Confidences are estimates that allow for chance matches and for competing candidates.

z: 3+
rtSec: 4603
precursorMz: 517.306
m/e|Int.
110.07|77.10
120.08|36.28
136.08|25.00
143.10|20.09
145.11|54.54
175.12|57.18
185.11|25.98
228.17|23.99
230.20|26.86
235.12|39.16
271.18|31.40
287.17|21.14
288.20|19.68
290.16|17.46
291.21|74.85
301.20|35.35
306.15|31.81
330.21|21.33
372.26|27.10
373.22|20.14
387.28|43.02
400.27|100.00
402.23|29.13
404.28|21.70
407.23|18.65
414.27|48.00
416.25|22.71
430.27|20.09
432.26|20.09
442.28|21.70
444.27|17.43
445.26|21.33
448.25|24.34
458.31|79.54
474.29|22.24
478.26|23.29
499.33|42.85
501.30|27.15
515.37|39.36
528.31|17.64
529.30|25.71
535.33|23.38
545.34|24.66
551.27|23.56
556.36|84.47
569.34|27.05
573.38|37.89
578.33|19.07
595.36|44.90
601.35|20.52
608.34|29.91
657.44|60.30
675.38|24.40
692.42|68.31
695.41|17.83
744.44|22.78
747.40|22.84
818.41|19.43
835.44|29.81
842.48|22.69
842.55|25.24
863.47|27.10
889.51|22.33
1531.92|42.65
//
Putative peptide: (+144.10)-IAAVGMGNPHAVLR, probability 99%
Modifications: an iTRAQ 4-plex tag on the N-terminus; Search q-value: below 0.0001; From protein: Diaminopimelate epimerase (dapF, A0A179BAR8); Precursor neutral mass: 1548.896 Da; Order taken from the database: I1-A3, G7-N8
Peak annotations: 110.07: imm H | 145.11: cleaved tag | 175.12: y1 | 230.20: a1 | 288.20: y2 | 306.15: internal PHA | 387.28: y3 | 400.27: b3 | 458.31: y4 | 499.33: b4 | 556.36: b5 | 578.33: y5-NH3 | 595.36: y5 | 675.38: y6-NH3 | 692.42: y6 | 863.47: y8

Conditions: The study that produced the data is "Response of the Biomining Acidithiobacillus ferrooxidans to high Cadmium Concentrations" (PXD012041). Organism: Acidithiobacillus ferrooxidans ATCC 53993. Experimental condition: strain: ATCC 53993; material: cells; itraq mix: control (114), adapted to 100 mM CdSO4 (115), 60 min shock in 75 mM CdSO4 (116). Protease for the digest: trypsin. These spectra were measured on TripleTOF 5600.